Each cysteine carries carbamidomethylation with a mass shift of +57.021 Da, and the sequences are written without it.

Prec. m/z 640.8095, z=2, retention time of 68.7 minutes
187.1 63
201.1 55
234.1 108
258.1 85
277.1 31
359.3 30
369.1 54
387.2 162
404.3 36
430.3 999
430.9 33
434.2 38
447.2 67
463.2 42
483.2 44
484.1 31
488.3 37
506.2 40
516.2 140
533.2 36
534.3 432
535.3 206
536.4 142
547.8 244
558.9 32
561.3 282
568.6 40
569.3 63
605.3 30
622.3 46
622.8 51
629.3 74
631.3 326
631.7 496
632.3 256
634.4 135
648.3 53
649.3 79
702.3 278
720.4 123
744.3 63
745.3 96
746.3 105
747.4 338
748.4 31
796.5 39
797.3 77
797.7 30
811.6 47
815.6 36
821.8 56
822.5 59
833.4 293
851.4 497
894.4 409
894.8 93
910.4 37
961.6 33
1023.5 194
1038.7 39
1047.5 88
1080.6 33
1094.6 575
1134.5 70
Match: SVAEFDAMPVSK [firm]
Formula: C56H89N13O19S
Matched intensity: 71%
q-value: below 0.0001
Observed mass: 1279.604 Da
Order not shown by the fragments: S1-V2, P9-V10
Peak identities:
mz,ion
430.3,y4
1094.6,y10
851.4,b8
631.7,prec-H2O^2
534.3,b5
894.4,y8
747.4,y7
833.4,b8-H2O
561.3,y5
702.3,b7-H2O
547.8,y10^2
535.3,b5 isotope
1023.5,y9
387.2,b4
516.2,b5-H2O
720.4,b7
234.1,y2
1047.5,b10
258.1,b3
649.3,b6
1134.5,b11
187.1,b2
369.1,b4-H2O
506.2,a5
748.4,y7 isotope
359.3,a4

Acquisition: Sample organism: Prymnesium parvum. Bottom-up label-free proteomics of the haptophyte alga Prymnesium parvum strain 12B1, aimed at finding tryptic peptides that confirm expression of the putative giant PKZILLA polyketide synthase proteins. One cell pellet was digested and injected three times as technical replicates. The sample: strain: 12B1; material: lyophilized cell pellet; extract: tryptic peptides (urea/SDS lysate). Proteins were cut into peptides with trypsin. The measurements used Orbitrap Fusion as the mass spectrometer and CID for fragmentation. Fragments were measured at unit resolution, so match them within 0.5 m/z.